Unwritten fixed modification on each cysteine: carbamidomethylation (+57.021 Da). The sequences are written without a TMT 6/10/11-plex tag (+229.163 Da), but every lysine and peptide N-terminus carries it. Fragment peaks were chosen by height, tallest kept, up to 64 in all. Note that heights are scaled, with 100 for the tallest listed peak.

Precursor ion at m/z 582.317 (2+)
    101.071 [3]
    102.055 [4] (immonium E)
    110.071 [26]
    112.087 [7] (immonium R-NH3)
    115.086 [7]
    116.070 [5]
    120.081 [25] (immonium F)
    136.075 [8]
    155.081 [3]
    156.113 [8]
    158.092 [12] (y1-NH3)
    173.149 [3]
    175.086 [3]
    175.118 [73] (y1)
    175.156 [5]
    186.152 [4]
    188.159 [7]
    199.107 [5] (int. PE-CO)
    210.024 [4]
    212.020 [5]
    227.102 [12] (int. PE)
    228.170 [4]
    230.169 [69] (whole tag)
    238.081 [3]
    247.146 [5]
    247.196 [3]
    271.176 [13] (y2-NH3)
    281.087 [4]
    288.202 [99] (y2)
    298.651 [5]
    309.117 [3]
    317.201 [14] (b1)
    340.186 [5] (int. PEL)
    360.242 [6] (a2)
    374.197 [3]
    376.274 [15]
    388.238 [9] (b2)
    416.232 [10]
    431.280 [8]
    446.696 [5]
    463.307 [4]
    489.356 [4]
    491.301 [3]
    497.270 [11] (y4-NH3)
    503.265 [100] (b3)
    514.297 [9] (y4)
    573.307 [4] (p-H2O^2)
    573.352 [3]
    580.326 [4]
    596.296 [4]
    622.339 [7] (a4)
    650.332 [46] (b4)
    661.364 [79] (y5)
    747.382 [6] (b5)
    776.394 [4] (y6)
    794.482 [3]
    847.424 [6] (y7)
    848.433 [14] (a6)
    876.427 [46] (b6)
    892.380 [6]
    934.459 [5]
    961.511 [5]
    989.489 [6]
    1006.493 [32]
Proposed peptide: SAN[+0.9840]FPELR, probability 99%
Calculated mass: 1162.6185 Da; Backbone bonds with an ion: 7 of 7; Taxon: Nematostella vectensis; Neutral mass: 1162.619 Da

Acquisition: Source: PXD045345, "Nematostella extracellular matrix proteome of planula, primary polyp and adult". Material from Nematostella vectensis was analysed. Sample conditions: material: decellularized mesoglea (extracellular matrix). Protease for the digest: trypsin. MS/MS acquired on Q Exactive.